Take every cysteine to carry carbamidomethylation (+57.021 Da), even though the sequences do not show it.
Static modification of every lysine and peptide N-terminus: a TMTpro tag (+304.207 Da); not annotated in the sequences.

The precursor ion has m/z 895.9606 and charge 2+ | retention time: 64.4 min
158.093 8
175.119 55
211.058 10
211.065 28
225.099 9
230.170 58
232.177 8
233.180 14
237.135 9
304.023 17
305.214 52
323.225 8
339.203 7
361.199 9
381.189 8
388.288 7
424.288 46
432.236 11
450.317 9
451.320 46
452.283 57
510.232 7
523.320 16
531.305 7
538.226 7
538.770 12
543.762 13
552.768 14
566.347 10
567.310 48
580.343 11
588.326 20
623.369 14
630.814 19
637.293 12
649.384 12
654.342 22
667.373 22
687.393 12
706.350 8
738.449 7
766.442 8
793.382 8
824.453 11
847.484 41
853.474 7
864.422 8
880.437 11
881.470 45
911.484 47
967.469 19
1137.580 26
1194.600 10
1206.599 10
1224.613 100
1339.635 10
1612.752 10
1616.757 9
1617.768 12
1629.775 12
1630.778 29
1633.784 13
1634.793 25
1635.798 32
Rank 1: FDSPESHVGVAWR
Confidence: high, 99%
Alternative assignments: none close
Modifications: only the fixed ones
Chemical formula: C75[13C]7H120N20[15N]2O23
Calculated mass: 1789.9072 Da
Mass error: -0.3 ppm
Bond coverage: 11 of 12
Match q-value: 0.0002
Taxon: Rattus norvegicus
Assigned peaks:
158.093 8 y1-NH3
175.119 55 y1
211.058 10 ?
211.065 28 ?
225.099 9 internal SH
230.170 58 ?
232.177 8 ?
233.180 14 ?
237.135 9 internal HV
304.023 17 ?
305.214 52 intact tag
323.225 8 ?
339.203 7 ?
361.199 9 y2
381.189 8 internal SHVG
388.288 7 ?
424.288 46 a1
432.236 11 y3
450.317 9 ?
451.320 46 ?
452.283 57 b1
510.232 7 ?
523.320 16 ?
531.305 7 y4
538.226 7 ?
538.770 12 ?
543.762 13 b7-H2O(2+)
552.768 14 b7(2+)
566.347 10 ?
567.310 48 b2
580.343 11 ?
588.326 20 y5
623.369 14 ?
630.814 19 b9(2+)
637.293 12 ?
649.384 12 ?
654.342 22 b3
667.373 22 ?
687.393 12 y6
706.350 8 ?
738.449 7 ?
766.442 8 ?
793.382 8 ?
824.453 11 y7
847.484 41 ?
853.474 7 ?
864.422 8 ?
880.437 11 b5
881.470 45 ?
911.484 47 y8
967.469 19 b6
1137.580 26 y10
1194.600 10 ?
1206.599 10 y11-H2O
1224.613 100 y11
1339.635 10 y12
1612.752 10 ?
1616.757 9 ?
1617.768 12 ?
1629.775 12 ?
1630.778 29 ?
1633.784 13 ?
1634.793 25 ?
1635.798 32 ?

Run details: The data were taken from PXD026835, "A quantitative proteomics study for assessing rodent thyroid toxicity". Sample origin: Rattus norvegicus. Sample details: strain: Wistar (RjHan:WI), male; material: liver; fraction: 1. Proteins were subjected to digestion with trypsin. Fragmentation: HCD; instrument: Q Exactive HF.